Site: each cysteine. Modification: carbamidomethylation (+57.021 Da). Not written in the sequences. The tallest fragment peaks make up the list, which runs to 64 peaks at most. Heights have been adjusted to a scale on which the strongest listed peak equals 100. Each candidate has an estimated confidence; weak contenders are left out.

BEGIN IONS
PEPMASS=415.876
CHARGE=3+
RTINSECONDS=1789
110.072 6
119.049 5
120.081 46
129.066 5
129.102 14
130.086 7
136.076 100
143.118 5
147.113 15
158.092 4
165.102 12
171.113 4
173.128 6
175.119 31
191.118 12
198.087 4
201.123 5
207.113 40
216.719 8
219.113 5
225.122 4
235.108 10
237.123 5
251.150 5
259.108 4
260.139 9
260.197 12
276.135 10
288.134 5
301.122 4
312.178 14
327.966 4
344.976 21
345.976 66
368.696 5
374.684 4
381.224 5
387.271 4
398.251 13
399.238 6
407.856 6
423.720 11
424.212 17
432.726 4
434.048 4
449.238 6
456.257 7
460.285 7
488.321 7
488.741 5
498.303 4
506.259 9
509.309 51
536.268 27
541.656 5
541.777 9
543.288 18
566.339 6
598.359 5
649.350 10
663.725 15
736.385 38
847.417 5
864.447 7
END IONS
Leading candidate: YAFQSISHHR
P(correct): 0.99
Chemical formula: C56H80N18O15
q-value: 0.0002
Organism: Phaffia rhodozyma
Measured neutral mass: 1244.606 Da
Residues the ladder does not order: none
Identified fragments:
m/z 110.072: immonium H
m/z 120.081: immonium F
m/z 136.076: immonium Y
m/z 158.092: y1-NH3+
m/z 173.128: internal-SI-CO
m/z 175.119: y1+
m/z 191.118: internal-AF-CO
m/z 201.123: internal-SI
m/z 207.113: a2+
m/z 219.113: internal-AF
m/z 225.122: y3++
m/z 235.108: b2+
m/z 276.135: internal-FQ
m/z 312.178: y2+
m/z 368.696: y6++
m/z 423.720: y7-H2O++
m/z 424.212: y7-NH3++
m/z 432.726: y7++
m/z 449.238: y3+
m/z 506.259: y8++
m/z 536.268: y4+
m/z 541.777: y9++
m/z 649.350: y5+
m/z 736.385: y6+
m/z 847.417: y7-NH3+
m/z 864.447: y7+

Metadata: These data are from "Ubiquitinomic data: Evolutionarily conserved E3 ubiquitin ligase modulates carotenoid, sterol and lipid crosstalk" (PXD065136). The sample was taken from Phaffia rhodozyma. Proteins were extracted from 12 h cultures in urea buffer, alkylated with iodoacetamide, digested with trypsin and desalted on C18. K-ε-GG peptides were enriched by antibody. Analysis used nanoLC C18 on a Q Exactive HF-X in positive mode, DDA top20 with HCD. Sample conditions: strain: CBS 6938; material: cells; time: 12 h culture; extract: K-ε-GG ubiquitin remnant peptide enrichment. Enzyme used for proteolysis: trypsin. The peptide ions were fragmented by HCD; the mass spectrometer was Q Exactive HF-X.